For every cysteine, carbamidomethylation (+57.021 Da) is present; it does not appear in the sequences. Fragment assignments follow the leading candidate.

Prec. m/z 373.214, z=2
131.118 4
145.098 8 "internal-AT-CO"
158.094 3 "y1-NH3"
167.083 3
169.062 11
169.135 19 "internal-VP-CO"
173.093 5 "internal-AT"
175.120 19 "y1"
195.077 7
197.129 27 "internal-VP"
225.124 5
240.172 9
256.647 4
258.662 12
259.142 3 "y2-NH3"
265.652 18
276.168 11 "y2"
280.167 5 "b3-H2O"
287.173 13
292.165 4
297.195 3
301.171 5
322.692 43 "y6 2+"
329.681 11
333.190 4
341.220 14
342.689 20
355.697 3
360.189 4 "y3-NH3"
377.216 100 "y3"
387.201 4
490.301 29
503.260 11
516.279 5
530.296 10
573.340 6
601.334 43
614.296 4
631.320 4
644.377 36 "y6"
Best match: TVPATTR
Chance of being right: 0.70
Could also be: TPVATTR [0.10]
Neutral mass: 744.413 Da

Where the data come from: Peptides were generated by digestion with trypsin. The fragmentation method was HCD, and the measurements were made on Orbitrap Exploris 480.